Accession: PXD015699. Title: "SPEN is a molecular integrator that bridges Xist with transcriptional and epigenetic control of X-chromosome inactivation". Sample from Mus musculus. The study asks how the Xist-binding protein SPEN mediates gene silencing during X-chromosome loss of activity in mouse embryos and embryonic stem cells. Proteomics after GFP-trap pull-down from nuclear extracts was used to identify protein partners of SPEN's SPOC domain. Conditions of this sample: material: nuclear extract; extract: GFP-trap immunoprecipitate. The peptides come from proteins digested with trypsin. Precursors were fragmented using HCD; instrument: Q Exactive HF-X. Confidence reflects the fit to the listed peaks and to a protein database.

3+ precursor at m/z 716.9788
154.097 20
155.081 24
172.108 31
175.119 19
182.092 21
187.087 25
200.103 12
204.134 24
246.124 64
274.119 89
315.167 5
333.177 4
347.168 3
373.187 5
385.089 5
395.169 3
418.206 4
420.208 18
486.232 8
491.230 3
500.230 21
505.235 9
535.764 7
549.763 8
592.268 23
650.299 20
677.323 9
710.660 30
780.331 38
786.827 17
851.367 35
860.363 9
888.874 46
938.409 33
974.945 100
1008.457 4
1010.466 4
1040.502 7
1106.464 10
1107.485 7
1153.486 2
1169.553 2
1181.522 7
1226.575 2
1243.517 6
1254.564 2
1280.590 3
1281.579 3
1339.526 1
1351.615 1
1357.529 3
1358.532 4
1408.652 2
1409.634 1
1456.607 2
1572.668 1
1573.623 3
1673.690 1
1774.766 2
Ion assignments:
204.134,y2
246.124,a2
274.119,b2
315.167,y3-H2O
333.177,y3
373.187,b3
420.208,y4
786.827,y15^2
851.367,y16-H2O^2
860.363,y16^2
888.874,y17^2
938.409,y18^2
1106.464,y10
1243.517,y11
1281.579,b12
Candidate: SWVGFSGGQHHTVCMDSEGK
P(correct): 99%
Also possible: -
PTMs: none; Calculated monoisotopic mass: 2147.9153 Da; Intensity explained: 42%; Backbone bonds with an ion: 10 of 19; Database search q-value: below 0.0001; Source protein: Regulator of chromosome condensation (Rcc1, Q8VE37); Location: 295-314; Taxon: Mus musculus; Stretches of unproven order: S1-W2, S6-Q9, H11-T12, V13-D16, G19-K20